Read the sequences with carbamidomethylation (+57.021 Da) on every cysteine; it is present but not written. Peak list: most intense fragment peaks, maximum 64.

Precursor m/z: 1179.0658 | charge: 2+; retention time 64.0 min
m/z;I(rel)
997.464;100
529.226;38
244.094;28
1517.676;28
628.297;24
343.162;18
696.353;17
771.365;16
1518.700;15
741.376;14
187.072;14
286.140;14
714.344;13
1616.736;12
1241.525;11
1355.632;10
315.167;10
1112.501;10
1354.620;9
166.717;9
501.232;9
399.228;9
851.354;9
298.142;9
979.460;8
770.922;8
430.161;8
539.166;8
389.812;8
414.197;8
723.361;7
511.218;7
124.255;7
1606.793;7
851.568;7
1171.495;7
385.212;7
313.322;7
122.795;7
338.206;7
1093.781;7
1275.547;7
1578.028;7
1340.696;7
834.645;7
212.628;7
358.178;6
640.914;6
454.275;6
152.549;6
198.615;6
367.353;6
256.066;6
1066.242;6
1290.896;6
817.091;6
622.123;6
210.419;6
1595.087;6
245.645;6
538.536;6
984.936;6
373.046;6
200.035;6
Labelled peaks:
m/z 714.34: y6
m/z 771.37: y7 +G
m/z 997.46: y9 +PE
m/z 1112.50: y10 +D
m/z 1241.53: y11 +E
m/z 1354.62: y12 +I
m/z 1517.68: y13 +Y
m/z 1616.74: y14 +V
m/z 187.07: b2 +DA
m/z 244.09: b3 +G
m/z 343.16: b4 +V
m/z 529.23: b6 +GE
m/z 628.30: b7 +V
m/z 741.38: b8 +L
m/z 511.22: b6-H2O
m/z 723.36: b8-H2O
m/z 315.17: a4
m/z 501.23: a6
m/z 286.14: VGE internal
m/z 385.21: VGEV internal
m/z 1355.63: y12 isotope
Shortlist:
- DAGVGEVLVYIEDPEGHTEEAK (confidence 99%)
Modified residues: none
Molecular formula: C102H157N25O39
Precursor error: +4.2 ppm
Matched intensity: 56%
Backbone bonds with an ion: 13 of 21
Protein's organism: Homo sapiens

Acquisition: Sample from Homo sapiens. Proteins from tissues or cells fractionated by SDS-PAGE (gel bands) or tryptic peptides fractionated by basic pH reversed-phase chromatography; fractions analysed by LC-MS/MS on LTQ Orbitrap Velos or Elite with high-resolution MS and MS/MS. Fragmented by HCD.